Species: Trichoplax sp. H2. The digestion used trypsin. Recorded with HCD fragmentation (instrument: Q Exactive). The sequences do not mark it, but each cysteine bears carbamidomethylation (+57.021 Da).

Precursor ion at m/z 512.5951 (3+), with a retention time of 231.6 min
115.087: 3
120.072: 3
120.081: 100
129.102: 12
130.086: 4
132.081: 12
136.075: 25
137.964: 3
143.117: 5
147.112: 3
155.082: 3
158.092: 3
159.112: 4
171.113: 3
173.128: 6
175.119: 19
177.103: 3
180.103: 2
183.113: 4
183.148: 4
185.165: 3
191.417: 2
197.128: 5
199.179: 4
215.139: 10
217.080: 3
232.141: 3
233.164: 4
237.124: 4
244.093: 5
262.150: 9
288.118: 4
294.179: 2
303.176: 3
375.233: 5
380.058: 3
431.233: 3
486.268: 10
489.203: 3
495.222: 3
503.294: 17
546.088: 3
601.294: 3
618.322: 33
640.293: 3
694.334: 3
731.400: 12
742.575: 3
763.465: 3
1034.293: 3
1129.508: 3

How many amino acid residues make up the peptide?
14 residues.

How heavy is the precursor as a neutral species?
Computed: 1534.763 Da. Method: (m/z − 1.00728) × 3.

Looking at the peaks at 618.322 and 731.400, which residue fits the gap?
Subtraction gives 113.078, which matches the residue mass of leucine or isoleucine (L/I) (113.084).

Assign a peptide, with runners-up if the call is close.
{"IESEAAGFLDQISR": "secure, 99%"}

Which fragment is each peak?
120.081 immonium F, 618.322 y(5)+, 175.119 y(1)+, 503.294 y(4)+, 731.400 y(6)+, 486.268 y(4)-NH3+, 215.139 a(2)+, 262.150 y(2)+, 375.233 y(3)+, 244.093 DQ internal, 288.118 SEA internal, 217.080 ES internal, 640.293 b(7)-H2O+, 601.294 b(6)+, 158.092 y(1)-NH3+, 431.233 y(7)-NH3++